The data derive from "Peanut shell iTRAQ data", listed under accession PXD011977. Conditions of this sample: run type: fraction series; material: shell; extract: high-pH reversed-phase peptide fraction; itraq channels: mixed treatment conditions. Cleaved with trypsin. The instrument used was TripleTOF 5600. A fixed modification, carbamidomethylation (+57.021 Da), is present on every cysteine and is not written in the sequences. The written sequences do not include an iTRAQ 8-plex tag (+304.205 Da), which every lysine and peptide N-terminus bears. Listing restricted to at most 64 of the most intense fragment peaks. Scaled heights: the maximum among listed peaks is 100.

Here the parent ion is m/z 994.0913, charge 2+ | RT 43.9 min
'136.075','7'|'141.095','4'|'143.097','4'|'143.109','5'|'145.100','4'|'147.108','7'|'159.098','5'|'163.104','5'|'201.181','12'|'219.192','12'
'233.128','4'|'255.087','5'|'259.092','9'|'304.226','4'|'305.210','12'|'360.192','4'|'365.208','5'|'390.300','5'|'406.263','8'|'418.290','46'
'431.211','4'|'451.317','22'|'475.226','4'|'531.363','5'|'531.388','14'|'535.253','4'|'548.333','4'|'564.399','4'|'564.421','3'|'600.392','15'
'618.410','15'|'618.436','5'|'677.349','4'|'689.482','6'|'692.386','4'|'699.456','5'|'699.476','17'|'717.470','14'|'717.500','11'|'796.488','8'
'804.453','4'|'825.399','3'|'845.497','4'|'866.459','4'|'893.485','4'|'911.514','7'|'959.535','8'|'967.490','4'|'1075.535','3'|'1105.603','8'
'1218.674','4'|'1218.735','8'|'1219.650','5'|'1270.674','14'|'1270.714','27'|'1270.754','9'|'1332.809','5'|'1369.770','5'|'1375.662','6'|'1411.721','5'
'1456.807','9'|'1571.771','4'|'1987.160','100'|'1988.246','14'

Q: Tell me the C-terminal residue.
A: K, that is, lysine.

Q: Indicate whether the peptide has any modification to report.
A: None.

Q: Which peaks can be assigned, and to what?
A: Imm-Y 136.075; tag ion 305.210; int VPY 360.192; a1 390.300; b1 418.290; y1 451.317; b2 531.388; y2 564.399; b3-H2O 600.392; b3 618.410; a4 689.482; b4-H2O 699.476; b4 717.470; y4 796.488; y5 911.514; y8 1270.714; y9 1369.770; y10 1456.807; parent 1987.160

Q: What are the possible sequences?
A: LISVPYVDMTLK
Chance of being right: 0.99

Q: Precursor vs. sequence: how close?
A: Theoretical m/z 994.0915; mass error -0.2 ppm.

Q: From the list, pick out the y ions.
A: y1, y2, y4, y5, y8, y9 and y10.